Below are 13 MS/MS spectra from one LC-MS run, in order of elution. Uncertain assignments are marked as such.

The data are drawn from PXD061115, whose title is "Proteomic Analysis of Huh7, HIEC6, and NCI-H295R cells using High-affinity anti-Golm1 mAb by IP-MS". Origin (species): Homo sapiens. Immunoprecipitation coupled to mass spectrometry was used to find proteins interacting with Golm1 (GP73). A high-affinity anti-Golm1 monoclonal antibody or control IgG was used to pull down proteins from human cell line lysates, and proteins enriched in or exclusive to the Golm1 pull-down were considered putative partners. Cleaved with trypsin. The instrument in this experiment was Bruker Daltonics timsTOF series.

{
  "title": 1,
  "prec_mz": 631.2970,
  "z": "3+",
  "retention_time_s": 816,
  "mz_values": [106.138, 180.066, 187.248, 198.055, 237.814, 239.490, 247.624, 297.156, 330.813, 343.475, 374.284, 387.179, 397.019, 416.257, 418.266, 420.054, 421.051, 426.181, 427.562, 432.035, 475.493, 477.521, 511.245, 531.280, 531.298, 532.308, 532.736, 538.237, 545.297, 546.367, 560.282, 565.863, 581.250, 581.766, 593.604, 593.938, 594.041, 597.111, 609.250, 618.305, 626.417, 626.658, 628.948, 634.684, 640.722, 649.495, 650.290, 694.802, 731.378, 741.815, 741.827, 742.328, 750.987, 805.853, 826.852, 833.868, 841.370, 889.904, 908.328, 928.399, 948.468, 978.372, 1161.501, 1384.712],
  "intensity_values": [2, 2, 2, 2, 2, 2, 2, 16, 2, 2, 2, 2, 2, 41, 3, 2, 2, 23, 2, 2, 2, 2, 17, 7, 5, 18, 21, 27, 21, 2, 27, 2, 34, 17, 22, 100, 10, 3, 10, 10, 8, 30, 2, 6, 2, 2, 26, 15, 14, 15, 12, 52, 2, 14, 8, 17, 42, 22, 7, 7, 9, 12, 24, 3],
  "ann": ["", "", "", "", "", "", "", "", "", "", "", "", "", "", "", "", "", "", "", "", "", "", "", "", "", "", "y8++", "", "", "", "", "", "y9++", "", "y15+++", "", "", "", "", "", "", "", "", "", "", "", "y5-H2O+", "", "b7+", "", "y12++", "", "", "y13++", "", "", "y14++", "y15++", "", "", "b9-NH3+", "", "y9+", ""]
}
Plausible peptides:
1. LPAQPSHPHC[Carbamidomethyl]VNN[Deamidated]TYR	0.30
2. LPAQPSHPHC[Carbamidomethyl]VN[Deamidated]NTYR	0.25
The peaks do not settle the modification site.

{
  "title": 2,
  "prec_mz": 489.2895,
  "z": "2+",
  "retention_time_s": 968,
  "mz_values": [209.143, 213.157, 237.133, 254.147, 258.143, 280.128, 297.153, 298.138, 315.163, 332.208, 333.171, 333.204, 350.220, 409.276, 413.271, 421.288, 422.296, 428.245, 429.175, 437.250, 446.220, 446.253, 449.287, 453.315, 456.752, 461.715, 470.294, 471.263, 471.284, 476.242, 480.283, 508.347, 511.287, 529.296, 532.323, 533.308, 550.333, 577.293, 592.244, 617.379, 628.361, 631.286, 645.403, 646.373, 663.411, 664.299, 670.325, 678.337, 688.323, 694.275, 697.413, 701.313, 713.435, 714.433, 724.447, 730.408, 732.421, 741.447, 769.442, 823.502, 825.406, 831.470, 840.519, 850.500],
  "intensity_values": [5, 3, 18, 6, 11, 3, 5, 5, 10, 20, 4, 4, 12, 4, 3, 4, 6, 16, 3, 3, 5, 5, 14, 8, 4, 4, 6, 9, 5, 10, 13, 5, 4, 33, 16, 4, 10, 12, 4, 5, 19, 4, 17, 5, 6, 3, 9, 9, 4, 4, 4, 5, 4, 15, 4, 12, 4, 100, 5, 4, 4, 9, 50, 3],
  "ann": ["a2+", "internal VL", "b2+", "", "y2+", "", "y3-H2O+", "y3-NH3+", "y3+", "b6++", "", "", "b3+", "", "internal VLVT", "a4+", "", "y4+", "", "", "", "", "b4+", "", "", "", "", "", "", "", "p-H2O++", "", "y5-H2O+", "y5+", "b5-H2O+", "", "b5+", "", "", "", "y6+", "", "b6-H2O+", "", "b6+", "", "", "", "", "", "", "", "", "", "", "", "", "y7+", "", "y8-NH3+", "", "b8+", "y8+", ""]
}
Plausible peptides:
1. HVLVTLGE[Dehydrated]K	0.85
Cleavages seen: 8 of 8
Order not shown by the fragments: none

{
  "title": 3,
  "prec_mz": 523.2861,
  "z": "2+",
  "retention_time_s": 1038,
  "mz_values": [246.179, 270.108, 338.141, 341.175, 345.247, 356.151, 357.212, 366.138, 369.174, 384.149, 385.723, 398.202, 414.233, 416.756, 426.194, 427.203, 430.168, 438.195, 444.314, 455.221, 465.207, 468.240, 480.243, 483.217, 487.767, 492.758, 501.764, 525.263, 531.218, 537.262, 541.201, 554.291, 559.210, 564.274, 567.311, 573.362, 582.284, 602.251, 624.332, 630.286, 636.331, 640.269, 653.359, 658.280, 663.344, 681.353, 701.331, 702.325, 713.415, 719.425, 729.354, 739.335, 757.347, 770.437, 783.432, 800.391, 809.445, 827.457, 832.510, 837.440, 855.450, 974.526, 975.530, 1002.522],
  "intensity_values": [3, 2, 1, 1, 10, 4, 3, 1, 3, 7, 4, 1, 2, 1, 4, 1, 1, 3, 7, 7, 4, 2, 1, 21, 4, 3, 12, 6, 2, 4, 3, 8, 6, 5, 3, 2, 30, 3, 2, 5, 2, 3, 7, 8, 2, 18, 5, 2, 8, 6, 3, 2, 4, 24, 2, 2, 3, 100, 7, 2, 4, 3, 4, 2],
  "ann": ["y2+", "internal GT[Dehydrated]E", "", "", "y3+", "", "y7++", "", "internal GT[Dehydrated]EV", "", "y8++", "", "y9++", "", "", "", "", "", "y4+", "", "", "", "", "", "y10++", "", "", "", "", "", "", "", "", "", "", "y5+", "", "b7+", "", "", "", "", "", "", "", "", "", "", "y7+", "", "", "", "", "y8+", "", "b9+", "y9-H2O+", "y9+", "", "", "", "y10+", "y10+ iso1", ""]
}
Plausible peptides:
1. AFGGGT[Dehydrated]EVVVK	0.85
Cleavages seen: 8 of 10
Order not shown by the fragments: G5-T6, V10-K11

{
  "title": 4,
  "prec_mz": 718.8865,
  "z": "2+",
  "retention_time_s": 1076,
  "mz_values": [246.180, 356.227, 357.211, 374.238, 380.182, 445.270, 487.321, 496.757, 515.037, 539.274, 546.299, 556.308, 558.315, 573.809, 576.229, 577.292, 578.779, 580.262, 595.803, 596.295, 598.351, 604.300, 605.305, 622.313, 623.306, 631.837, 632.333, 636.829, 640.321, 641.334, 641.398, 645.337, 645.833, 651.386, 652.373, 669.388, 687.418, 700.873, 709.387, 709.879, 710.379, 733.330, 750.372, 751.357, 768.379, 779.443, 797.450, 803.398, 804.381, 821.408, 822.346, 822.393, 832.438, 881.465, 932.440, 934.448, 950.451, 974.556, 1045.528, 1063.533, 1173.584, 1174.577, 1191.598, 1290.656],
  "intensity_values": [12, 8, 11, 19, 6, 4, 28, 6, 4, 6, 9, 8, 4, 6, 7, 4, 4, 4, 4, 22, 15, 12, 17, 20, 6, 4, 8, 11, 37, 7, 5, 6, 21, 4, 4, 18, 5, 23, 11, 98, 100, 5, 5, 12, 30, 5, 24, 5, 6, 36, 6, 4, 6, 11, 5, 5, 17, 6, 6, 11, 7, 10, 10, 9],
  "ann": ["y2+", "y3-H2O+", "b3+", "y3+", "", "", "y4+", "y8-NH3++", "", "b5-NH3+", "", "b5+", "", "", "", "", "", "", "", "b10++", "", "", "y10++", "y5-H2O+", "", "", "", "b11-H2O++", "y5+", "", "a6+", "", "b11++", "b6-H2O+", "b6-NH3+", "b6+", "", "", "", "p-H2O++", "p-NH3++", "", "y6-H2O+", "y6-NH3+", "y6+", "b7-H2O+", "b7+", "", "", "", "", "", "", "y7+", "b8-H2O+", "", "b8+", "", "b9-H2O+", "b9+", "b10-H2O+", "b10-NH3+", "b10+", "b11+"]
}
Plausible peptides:
1. KVEAQLQELQVK, carrying an aluminium ion in place of three protons (+23.958 Da) at an undetermined site	0.90

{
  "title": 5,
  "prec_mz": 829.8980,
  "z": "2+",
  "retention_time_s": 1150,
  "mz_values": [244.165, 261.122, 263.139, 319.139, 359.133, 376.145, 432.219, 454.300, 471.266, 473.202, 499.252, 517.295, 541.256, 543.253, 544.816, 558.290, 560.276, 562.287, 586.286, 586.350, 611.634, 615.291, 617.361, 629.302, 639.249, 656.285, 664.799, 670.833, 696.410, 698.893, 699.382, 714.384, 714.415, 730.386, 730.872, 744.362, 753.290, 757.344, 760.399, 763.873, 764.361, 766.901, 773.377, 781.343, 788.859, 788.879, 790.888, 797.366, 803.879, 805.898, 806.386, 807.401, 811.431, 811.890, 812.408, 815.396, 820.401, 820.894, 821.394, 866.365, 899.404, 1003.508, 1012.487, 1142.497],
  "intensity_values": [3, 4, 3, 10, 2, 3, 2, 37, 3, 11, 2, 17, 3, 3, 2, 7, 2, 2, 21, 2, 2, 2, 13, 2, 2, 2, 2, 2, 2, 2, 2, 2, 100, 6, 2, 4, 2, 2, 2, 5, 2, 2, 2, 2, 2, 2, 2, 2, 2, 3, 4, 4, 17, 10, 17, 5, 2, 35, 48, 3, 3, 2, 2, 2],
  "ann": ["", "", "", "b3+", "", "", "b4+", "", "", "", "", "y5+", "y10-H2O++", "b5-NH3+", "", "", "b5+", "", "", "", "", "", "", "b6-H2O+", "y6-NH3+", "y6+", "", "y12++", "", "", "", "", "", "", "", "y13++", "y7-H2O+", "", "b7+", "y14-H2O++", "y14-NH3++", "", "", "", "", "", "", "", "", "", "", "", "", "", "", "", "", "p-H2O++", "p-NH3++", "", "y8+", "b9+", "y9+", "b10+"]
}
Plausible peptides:
1. NGFIQSLKDDPSVSK + an aluminium ion in place of three protons (+23.958 Da) (site open)	0.90

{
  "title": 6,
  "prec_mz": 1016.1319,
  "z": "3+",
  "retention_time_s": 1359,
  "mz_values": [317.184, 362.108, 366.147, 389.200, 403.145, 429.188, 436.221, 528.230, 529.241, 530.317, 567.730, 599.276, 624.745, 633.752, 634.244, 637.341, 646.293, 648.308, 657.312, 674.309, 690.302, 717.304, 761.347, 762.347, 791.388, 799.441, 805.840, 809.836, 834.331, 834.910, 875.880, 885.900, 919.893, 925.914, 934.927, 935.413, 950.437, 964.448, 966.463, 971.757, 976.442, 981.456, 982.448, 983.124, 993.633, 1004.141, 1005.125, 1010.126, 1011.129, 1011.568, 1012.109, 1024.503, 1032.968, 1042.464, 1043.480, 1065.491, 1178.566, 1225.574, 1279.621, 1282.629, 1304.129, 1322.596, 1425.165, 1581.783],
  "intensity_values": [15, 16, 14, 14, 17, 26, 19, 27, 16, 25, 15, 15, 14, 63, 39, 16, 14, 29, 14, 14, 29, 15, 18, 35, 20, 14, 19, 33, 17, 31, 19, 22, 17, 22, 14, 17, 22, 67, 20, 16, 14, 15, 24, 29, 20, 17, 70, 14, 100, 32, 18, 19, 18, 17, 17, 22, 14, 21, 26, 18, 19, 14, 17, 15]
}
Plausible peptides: no confident match

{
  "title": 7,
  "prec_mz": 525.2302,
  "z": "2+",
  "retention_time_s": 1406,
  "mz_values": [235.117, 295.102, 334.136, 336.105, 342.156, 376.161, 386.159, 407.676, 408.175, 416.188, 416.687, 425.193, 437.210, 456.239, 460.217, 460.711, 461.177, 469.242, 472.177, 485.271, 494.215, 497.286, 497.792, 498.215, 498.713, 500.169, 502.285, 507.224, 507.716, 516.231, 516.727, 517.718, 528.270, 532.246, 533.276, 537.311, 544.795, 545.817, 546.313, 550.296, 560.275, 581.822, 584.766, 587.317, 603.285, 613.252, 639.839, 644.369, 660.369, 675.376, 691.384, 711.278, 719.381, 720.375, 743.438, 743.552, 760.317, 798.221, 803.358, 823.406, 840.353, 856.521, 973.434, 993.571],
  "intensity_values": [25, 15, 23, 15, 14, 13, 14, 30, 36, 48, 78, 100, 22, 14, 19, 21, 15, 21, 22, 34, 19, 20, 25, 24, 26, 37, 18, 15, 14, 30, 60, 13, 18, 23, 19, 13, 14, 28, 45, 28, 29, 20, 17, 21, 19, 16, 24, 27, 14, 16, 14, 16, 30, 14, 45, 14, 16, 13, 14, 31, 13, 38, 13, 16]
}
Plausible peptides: no confident match

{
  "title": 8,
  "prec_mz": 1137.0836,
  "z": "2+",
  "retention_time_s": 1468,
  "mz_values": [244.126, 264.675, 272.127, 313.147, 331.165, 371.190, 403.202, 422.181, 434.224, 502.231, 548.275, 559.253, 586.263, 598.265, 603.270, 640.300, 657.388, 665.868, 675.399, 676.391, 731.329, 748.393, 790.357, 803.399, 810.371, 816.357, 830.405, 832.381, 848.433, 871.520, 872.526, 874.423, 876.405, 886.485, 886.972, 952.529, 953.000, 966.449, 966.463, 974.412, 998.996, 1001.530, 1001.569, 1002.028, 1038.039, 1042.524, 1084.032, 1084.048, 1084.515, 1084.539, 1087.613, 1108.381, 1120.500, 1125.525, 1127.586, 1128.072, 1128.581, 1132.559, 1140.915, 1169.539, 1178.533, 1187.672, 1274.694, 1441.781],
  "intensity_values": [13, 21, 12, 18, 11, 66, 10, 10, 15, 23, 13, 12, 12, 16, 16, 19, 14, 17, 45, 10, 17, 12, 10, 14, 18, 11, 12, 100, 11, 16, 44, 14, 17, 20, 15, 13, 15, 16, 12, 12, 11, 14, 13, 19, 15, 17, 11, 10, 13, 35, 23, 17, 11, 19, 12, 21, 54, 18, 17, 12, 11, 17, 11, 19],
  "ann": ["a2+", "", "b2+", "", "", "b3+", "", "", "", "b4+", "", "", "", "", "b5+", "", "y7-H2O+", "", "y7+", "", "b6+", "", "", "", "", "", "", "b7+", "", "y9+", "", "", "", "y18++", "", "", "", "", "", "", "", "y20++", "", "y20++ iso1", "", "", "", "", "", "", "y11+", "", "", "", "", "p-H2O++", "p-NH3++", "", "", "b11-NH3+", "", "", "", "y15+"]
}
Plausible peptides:
1. [Carbamidomethyl]-DVVMTQTPASVSEPVGGTVTIK	0.40

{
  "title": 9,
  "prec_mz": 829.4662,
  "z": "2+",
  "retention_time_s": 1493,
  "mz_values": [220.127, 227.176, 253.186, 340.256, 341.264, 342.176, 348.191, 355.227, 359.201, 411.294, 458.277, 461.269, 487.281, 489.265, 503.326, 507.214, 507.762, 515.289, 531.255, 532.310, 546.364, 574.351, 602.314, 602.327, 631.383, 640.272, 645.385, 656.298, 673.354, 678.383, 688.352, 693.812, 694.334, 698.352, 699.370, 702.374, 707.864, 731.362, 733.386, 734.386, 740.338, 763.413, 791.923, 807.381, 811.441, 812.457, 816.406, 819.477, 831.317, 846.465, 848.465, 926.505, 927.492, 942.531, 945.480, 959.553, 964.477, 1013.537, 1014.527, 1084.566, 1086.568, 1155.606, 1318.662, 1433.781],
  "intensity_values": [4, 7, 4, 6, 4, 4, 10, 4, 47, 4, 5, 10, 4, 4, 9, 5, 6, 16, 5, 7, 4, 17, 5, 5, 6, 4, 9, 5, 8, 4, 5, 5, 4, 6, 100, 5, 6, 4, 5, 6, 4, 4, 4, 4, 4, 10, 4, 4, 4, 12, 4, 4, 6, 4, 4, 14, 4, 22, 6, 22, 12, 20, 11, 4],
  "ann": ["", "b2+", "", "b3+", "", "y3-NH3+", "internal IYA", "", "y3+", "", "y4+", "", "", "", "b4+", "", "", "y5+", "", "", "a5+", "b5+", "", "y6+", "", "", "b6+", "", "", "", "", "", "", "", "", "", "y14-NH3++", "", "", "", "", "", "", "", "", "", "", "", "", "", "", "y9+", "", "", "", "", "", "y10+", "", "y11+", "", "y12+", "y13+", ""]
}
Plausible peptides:
1. LLIYAAST[Dehydrated]LQSGVPSR	0.80

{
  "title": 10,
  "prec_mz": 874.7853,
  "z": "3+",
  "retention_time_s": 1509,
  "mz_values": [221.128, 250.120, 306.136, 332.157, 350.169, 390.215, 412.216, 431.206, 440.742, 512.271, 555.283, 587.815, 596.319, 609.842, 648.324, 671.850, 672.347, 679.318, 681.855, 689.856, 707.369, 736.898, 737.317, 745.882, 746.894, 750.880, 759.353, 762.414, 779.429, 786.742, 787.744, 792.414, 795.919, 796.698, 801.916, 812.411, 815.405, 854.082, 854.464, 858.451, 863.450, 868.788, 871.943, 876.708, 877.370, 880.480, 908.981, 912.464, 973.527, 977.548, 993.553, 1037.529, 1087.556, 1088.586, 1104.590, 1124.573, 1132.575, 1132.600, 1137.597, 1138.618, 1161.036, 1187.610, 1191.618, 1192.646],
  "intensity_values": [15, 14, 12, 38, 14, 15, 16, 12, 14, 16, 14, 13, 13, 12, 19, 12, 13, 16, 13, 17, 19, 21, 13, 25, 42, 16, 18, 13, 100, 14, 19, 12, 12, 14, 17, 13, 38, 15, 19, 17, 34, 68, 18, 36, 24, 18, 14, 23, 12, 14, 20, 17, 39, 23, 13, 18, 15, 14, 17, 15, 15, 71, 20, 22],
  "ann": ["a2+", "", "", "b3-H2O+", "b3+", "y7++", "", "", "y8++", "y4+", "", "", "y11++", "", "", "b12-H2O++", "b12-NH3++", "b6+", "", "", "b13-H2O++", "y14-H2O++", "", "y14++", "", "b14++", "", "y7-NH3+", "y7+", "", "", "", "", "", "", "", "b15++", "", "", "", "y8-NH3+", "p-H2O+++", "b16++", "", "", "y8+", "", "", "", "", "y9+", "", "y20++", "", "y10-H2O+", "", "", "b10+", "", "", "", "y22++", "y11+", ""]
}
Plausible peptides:
1. TFTVTEKPEVIDAS[Dehydrated]ELTPAVTTYK	0.15
2. TFTVTEKPEVID[Dehydrated]ASELTPAVTTYK	0.15
3. TFTVTEKPEVIDASE[Dehydrated]LTPAVTTYK	0.10
The peaks do not settle the modification site.

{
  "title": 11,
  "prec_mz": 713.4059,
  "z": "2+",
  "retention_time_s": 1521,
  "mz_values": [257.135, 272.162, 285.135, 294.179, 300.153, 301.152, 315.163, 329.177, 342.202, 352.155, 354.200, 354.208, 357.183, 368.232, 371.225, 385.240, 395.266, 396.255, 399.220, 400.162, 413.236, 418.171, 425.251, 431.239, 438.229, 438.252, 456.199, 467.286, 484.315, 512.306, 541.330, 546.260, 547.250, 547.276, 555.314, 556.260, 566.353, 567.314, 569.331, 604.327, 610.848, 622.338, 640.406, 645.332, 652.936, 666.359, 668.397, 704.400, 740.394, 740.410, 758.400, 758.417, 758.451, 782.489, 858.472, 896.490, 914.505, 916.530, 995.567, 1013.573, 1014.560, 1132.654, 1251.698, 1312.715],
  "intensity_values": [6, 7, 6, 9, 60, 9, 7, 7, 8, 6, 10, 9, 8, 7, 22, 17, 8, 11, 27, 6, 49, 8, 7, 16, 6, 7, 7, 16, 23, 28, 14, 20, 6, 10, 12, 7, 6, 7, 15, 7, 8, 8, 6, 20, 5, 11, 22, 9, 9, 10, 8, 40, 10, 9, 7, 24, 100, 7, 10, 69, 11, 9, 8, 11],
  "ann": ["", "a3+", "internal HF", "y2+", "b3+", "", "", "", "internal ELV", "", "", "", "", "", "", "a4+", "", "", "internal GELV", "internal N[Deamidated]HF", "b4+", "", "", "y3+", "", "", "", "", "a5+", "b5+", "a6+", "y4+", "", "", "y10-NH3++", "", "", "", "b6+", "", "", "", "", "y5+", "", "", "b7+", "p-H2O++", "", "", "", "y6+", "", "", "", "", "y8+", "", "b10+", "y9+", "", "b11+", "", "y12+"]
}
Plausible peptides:
1. IGELVGVLVN[Deamidated]HFK	0.99
Cleavages seen: 10 of 12
Order not shown by the fragments: G2-E3, F12-K13

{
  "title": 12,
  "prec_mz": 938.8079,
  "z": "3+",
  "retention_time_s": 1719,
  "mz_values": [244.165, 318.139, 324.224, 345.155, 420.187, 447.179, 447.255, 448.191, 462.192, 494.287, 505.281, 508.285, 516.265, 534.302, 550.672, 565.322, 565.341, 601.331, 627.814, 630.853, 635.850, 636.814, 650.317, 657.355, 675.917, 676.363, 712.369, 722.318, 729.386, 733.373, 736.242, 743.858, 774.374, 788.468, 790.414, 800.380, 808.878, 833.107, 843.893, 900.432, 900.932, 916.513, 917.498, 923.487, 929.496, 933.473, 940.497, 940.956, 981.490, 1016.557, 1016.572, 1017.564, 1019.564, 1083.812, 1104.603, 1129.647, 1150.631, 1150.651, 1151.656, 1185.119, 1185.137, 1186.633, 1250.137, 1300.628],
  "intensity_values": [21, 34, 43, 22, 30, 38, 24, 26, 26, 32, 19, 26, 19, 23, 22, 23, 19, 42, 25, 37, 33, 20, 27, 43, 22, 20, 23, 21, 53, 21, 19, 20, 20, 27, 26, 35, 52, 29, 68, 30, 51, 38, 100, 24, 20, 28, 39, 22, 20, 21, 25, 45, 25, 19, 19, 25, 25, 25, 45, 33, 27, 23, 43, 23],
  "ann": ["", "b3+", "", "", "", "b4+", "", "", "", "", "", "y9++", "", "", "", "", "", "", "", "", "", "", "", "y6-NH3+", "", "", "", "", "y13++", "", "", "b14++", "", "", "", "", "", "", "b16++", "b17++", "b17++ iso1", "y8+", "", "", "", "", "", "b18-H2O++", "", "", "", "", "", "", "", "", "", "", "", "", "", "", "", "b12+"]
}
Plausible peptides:
1. [Delta:H(2)C(2)]-SGFEPASLKEEVGEEAIVELVENGKK	0.25

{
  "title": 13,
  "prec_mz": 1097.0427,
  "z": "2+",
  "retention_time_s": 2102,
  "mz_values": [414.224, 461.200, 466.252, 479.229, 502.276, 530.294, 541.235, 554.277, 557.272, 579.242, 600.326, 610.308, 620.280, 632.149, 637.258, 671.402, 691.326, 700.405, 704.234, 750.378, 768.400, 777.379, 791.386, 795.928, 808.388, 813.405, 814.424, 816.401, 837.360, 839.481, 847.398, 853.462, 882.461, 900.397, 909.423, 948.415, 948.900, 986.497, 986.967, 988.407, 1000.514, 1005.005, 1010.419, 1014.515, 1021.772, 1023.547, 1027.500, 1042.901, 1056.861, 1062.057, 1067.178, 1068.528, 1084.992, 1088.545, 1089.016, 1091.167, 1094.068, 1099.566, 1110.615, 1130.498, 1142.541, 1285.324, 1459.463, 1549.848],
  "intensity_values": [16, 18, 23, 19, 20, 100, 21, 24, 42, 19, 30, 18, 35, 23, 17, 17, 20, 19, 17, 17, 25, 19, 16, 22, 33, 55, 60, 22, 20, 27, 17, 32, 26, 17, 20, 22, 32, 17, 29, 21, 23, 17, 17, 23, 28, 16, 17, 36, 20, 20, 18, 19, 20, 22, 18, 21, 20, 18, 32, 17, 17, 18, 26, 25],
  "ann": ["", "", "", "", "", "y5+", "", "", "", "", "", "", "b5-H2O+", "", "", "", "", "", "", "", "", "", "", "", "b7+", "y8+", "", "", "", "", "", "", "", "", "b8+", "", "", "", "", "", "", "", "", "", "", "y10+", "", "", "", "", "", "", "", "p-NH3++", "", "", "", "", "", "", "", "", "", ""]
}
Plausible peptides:
1. EMYTLGITNFPIPGEPGFPL	0.65